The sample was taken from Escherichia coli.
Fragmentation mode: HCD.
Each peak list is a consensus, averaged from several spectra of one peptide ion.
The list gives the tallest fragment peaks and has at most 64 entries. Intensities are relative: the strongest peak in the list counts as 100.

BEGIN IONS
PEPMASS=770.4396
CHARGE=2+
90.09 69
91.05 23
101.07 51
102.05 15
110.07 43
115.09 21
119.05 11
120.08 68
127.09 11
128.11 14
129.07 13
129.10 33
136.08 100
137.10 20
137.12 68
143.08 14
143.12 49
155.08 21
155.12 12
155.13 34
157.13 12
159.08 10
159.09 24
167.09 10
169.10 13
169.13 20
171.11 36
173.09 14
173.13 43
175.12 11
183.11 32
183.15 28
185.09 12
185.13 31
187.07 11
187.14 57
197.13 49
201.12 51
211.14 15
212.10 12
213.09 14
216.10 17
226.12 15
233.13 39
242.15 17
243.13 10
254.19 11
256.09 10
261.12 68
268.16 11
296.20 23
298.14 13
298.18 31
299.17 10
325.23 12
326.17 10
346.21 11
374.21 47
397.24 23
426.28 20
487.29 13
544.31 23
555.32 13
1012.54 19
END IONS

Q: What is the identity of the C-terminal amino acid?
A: Residue: lysine (K).

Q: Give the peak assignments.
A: 155.13 [y1+] | 254.19 [y2+] | 325.23 [y3+] | 426.28 [y4+] | 555.32 [y5+] | 1012.54 [y10+] | 201.12 [b2+] | 137.12 [y1-H2O+] | 183.11 [b2-H2O+] | 296.20 [b3-H2O+] | 397.24 [b4-H2O+] | 173.13 [a2+] | 102.05 [imm. E]

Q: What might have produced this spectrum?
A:
  VTITIAADSIETAVK(+8), 99%

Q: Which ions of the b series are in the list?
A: b2.

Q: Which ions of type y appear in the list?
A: y1, y2, y3, y4, y5 and y10.

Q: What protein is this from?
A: Trigger factor (tig, P0A850), residues 15 to 29.

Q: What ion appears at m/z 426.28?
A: That's y4+ at m/z 426.28, in other words the last 4 residues (TAVK), charge 1+.